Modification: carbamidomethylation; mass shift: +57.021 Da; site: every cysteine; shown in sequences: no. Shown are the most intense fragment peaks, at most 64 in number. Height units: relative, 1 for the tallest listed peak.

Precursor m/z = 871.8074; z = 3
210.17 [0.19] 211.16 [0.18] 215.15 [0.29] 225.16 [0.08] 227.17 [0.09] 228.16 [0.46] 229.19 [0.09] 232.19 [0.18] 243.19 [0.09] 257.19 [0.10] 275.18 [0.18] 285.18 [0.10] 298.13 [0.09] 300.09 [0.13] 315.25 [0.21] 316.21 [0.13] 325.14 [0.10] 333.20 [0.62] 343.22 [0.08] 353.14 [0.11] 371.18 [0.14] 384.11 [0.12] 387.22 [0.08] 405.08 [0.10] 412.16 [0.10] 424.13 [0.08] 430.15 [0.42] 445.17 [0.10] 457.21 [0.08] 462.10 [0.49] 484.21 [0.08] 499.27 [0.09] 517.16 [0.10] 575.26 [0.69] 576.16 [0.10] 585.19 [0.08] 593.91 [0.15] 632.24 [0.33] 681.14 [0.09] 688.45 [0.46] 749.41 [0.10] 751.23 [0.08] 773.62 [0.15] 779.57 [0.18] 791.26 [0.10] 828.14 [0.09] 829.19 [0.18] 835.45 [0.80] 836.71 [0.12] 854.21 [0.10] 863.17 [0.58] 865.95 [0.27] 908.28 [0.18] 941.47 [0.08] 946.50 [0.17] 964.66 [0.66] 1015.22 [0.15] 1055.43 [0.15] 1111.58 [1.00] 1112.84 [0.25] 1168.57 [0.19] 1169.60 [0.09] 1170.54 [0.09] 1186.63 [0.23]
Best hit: ELGALTHFAKPFDIDEIRDAVKK
Match confidence: 99%
Elemental formula: C119H189N31O35
Explained intensity: 30%
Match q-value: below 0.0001
From protein: Sporulation initiation phosphotransferase F (spo0F, P06628)
Residues: 95-117
Protein's organism: Bacillus subtilis
Observed mass: 2612.400 Da
Order taken from the database: E1-L2, F8-K10, P11-D13, I14-D19, A20-V21
Fragment matches: b20-H2O^2+ (1111.58), a2 (215.15), precursor-H2O^3+ (865.95), y10 (1186.63), y10-H2O (1168.57), y2 (275.18), y16^2+ (946.50), y13^2+ (773.62), y17^2+ (1015.22), y10^2+ (593.91), b4 (371.18), b3 (300.09), b4-H2O (353.14), y21^3+ (791.26), y4 (445.17), y2-H2O (257.19), b2 (243.19), y10-H2O isotope (1169.60), b2-H2O (225.16), b6 (585.19), b5 (484.21), a4 (343.22)

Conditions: The material is from Bacillus subtilis subsp. subtilis NCIB 3610 = ATCC 6051 = DSM 10. Experimental condition: strain: NCIB 3610; material: pellicle biofilm cells; time: 32 h. Digest: trypsin. These are HCD spectra. Fragments were measured at unit resolution, so match them within 0.5 m/z.